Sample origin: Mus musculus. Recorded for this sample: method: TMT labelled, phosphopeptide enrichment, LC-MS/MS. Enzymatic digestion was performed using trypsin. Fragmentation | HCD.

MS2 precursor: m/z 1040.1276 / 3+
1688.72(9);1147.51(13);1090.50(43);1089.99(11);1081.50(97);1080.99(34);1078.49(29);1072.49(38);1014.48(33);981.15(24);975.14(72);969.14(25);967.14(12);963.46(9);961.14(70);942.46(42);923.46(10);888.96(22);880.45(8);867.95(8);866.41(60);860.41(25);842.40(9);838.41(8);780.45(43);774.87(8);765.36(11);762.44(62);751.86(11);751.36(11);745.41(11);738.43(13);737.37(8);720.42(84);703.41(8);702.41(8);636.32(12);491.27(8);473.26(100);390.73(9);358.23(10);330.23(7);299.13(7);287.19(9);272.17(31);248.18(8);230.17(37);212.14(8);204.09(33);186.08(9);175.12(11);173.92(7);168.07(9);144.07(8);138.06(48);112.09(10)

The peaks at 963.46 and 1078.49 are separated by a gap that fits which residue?
The match is aspartate (D): gap 115.03, residue mass 115.03.

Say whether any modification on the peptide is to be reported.
Yes, it has a TMT 6/10/11-plex tag on the N-terminus, phosphorylation on S9 and phosphorylation on S24.

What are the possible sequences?
1. [+229.1629]-GADYTEPDS[+79.9663]PREPPGGAHDPAPRS[+79.9663]PR 99%

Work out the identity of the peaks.
175.12 → y1 +R
272.17 → y2 +P
860.41 → y7
287.19 → b1 +[+229.1629]-G
358.23 → b2 +A
473.26 → b3 +D
636.32 → b4 +Y
737.37 → b5 +T
866.41 → b6 +E
963.46 → b7 +P
1078.49 → b8 +D
762.44 → y7-H3PO4
842.40 → y7-H2O
1147.51 → b9-H3PO4
765.36 → b12-H3PO4++
1080.99 → b19-H3PO4++
330.23 → a2
112.09 → imm. R-NH3
230.17 → whole tag

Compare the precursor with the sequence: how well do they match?
Using the theoretical m/z of 1040.1255, one obtains an error of +2.1 ppm.